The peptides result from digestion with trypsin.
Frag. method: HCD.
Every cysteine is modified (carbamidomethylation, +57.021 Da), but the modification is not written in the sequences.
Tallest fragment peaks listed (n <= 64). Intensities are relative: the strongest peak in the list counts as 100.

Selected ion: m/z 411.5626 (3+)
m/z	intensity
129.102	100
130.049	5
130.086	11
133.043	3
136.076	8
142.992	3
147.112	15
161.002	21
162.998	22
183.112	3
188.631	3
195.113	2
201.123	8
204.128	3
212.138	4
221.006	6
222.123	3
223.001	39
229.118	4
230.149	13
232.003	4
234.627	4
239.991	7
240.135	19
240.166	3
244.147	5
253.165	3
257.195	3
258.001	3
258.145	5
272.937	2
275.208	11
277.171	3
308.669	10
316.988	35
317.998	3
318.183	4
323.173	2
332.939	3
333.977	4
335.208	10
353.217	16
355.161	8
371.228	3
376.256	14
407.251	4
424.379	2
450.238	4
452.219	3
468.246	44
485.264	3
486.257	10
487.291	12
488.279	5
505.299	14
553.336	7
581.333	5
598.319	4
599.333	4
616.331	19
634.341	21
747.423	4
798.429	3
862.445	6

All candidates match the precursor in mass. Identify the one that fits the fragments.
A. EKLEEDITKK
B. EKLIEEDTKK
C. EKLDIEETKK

Final answer: C, EKLDIEETKK. Number of matched b and y ions: 8 for A, 8 for B and 12 for C.

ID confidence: 99%
Marked peaks: 129.102 is y1-H2O; 130.086 is y1-NH3; 147.112 is y1; 188.631 is y3++; 201.123 is internal-LD-CO; 229.118 is internal-LD; 230.149 is a2; 234.627 is b4-H2O++; 240.135 is b2-H2O; 244.147 is y4-H2O++; 258.145 is b2; 275.208 is y2; 308.669 is y5-H2O++; 353.217 is b3-H2O; 371.228 is b3; 376.256 is y3; 468.246 is b4-H2O; 486.257 is b4; 487.291 is y4-H2O; 505.299 is y4; 581.333 is b5-H2O; 599.333 is b5; 616.331 is y5-H2O; 634.341 is y5; 747.423 is y6; 862.445 is y7